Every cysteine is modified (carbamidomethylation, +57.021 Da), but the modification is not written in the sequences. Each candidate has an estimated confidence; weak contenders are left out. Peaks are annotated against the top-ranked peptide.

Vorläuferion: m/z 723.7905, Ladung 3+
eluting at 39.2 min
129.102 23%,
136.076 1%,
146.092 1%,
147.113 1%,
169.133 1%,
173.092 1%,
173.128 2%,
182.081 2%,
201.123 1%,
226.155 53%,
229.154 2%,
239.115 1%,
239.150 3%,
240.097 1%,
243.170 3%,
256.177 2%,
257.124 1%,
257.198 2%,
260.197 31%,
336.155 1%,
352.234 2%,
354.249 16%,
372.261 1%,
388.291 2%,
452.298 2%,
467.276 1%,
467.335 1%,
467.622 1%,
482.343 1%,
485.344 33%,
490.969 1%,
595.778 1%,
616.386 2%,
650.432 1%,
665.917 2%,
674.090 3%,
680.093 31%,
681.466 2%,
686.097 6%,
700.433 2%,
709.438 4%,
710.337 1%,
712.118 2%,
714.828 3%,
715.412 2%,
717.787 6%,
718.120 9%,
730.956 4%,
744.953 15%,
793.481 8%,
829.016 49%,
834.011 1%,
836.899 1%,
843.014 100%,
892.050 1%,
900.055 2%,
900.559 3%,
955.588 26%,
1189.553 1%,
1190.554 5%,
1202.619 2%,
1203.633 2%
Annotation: int. PK = 226.155; b2-NH3+ = 239.150; y2-NH3+ = 243.170; b2+ = 256.177; int. KK = 257.198; y2+ = 260.197; b3-NH3+ = 352.234; int. PKK = 354.249; y3+ = 388.291; b8++ = 452.298; y4-H2O+ = 467.335; b4+ = 482.343; y4+ = 485.344; b12++ = 616.386; b6+ = 650.432; b13++ = 665.917; y6+ = 681.466; b14-H2O++ = 700.433; b14++ = 709.438; precursor-H2O+++ = 717.787; precursor-NH3+++ = 718.120; b15++ = 744.953; b16++ = 793.481; b17-H2O++ = 834.011; b17++ = 843.014; y18-H2O++ = 892.050; b19++ = 955.588
Ranking:
- VRLIPAPRGTGIVSAPVPKKL | 0.99
Formula: C100H177N29O24
Calculated mass: 2168.3521 Da
Matched intensity: 67%
Cleavages seen: 12 of 20
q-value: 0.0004
Protein: Small ribosomal subunit protein uS5 (RPS2, P15880)
Organism: Homo sapiens
Neutral mass: 2168.350 Da
Stretches of unproven order: V1-R2, P5-A6, P7-R8, G9-I12, K20-L21

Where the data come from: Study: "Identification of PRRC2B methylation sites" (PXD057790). Taxon: Homo sapiens. Conditions of this sample: strain: HEK 293T; extract: chymotrypsin digest. Peptides were produced with chymotrypsin as the protease. Acquisition: HCD on Q Exactive.